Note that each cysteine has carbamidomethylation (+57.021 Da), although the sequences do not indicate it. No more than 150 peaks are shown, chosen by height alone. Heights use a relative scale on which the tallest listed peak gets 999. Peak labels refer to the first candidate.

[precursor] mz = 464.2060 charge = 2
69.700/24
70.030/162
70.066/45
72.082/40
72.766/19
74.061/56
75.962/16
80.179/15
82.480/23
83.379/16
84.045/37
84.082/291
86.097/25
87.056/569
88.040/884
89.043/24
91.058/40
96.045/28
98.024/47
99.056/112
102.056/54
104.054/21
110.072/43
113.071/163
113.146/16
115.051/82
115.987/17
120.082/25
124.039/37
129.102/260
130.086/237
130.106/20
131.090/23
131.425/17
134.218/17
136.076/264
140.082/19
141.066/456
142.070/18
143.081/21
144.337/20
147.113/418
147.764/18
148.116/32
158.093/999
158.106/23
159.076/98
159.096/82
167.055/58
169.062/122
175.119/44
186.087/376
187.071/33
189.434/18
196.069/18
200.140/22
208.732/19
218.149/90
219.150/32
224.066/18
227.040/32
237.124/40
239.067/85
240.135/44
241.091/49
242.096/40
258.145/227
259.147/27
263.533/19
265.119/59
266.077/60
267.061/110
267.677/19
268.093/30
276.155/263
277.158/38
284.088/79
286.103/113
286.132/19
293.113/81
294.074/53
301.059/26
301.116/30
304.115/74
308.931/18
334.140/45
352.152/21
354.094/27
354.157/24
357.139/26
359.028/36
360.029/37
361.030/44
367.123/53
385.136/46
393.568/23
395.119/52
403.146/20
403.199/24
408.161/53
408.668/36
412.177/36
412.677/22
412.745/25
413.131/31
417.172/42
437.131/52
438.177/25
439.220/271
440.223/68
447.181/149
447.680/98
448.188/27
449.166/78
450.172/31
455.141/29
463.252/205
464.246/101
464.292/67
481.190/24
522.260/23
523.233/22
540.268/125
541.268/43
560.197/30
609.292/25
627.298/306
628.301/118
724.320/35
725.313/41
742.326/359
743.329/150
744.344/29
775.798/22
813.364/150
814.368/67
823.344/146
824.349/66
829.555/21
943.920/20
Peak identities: 74.061 = immonium T, 84.045 = immonium E-18, 84.082 = immonium K-17, 87.056 = a1, 88.040 = immonium D, 89.043 = immonium D iso1, 102.056 = immonium E, 129.102 = y1-18, 130.086 = y1-17, 130.106 = y1-18 iso1, 131.090 = y1-17 iso1, 136.076 = immonium Y, 147.113 = y1, 148.116 = y1 iso1, 158.093 = a2, 159.076 = int AD-28, 159.096 = a2 iso1, 169.062 = b2-17, 186.087 = b2, 187.071 = int AD, 237.124 = int TY-28, 258.145 = y2-18, 259.147 = y2-18 iso1, 265.119 = int TY, 276.155 = y2, 277.158 = y2 iso1, 284.088 = b3-17, 286.103 = int DST-18, 293.113 = int YE, 301.116 = b3, 304.115 = int DST, 334.140 = int STY-18, 352.152 = int STY, 439.220 = y3, 440.223 = y3 iso1, 481.190 = int STYE, 522.260 = y4-18, 540.268 = y4, 541.268 = y4 iso1, 609.292 = y5-18, 627.298 = y5, 628.301 = y5 iso1, 724.320 = y6-18, 742.326 = y6, 743.329 = y6 iso1, 813.364 = y7, 814.368 = y7 iso1
Putative peptide: NADSTYEK 99%
Mods: none
Formula: C38H58N10O17
Theoretical neutral mass: 926.3981 Da
Bonds covered: 7 of 7
Residues the ladder does not order: none

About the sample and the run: Peptides were generated by digestion with trypsin. The method of fragmentation was HCD.